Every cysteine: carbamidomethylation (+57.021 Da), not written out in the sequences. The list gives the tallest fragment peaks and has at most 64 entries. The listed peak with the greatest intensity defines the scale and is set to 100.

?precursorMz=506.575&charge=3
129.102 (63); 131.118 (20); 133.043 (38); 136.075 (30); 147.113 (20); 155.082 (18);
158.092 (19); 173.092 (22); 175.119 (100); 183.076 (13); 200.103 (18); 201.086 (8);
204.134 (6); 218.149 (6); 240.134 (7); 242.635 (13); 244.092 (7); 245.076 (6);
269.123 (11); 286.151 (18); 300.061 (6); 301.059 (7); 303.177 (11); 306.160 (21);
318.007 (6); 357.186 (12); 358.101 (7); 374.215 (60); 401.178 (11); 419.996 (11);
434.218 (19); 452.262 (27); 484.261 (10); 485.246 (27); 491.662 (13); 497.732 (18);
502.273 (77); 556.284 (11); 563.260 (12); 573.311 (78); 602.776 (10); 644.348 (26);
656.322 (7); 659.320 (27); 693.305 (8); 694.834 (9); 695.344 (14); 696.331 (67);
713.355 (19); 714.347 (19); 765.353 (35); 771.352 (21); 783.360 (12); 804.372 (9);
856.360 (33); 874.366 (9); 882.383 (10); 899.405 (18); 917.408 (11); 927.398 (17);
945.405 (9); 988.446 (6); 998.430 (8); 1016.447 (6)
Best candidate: EALREDCAAQAQR, probability 99%
Molecular formula: C59H100N22O23S; Theoretical neutral mass: 1516.7052 Da; Matched intensity: 64%; Bonds covered: 10 of 12; Source protein: Leucine zipper putative tumor suppressor 2 (LZTS2, Q9BRK4); Taxon: Homo sapiens; Order not fixed by the main ion series: R4-D6
Peak identities: 133.043 (imm. C(cam)), 158.092 (y1-NH3), 173.092 (a2), 175.119 (y1), 183.076 (b2-H2O), 200.103 (internal-AQ), 201.086 (b2), 245.076 (internal-ED), 286.151 (y2-NH3), 303.177 (y2), 357.186 (y3-NH3), 374.215 (y3), 401.178 (internal-RED), 452.262 (b4-H2O), 484.261 (y4-H2O), 485.246 (y4-NH3), 502.273 (y4), 556.284 (y5-NH3), 573.311 (y5), 602.776 (y10++), 644.348 (y6), 659.320 (y11++), 694.834 (y12++), 696.331 (b6-H2O), 714.347 (b6), 804.372 (y7), 856.360 (b7-H2O), 874.366 (b7), 917.408 (a8), 927.398 (b8-H2O), 945.405 (b8), 988.446 (a9), 998.430 (b9-H2O), 1016.447 (b9)

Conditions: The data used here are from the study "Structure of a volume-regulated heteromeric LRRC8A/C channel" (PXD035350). The study's record names Homo sapiens and Mus musculus. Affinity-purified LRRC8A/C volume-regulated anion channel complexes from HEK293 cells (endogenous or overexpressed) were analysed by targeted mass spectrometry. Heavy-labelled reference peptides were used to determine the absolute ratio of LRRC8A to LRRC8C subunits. Proteolysis was carried out with trypsin. The data come from Orbitrap Exploris 480.